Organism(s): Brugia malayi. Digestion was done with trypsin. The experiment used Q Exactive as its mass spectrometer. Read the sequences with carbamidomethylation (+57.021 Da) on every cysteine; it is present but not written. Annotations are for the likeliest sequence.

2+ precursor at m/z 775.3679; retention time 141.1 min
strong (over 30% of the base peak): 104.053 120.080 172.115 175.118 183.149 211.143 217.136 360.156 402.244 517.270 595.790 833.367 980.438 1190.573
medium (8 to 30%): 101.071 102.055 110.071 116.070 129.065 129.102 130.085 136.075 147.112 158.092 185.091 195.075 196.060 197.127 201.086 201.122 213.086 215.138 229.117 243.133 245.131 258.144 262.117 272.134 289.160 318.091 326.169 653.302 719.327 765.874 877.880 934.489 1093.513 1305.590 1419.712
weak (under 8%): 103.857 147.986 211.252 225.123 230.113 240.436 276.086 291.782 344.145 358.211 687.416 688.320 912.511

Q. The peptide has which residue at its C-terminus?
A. R (arginine).

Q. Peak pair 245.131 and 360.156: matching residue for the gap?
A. The gap amounts to 115.025; the matching residue is aspartate (D) at residue mass 115.027.

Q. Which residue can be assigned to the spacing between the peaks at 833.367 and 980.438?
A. A gap of 147.071 fits phenylalanine (F), residue mass 147.068.

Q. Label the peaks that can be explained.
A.
imm M 104.05
imm F 120.08
y1-NH3 158.09
y1 175.12
internal-PI-CO 183.15
internal-DP-CO 185.09
internal-LD-CO 201.12
internal-PI 211.14
internal-DP 213.09
a2 217.14
internal-LD 229.12
b2 245.13
internal-FN 262.12
y2-NH3 272.13
y2 289.16
internal-SDD 318.09
internal-LDP 326.17
internal-DDL 344.15
internal-PIF 358.21
b3 360.16
y3 402.24
y4 517.27
y10²⁺ 595.79
y11²⁺ 653.30
y6 719.33
y7 833.37
y8 980.44
y9 1093.51
y10 1190.57
y11 1305.59

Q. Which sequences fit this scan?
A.
* MLDPIFNSDDLNR (99%)

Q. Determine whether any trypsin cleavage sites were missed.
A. None present.

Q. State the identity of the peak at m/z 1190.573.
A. m/z 1190.573 is due to y10, that is, the last 10 residues (PIFNSDDLNR), charge 1+.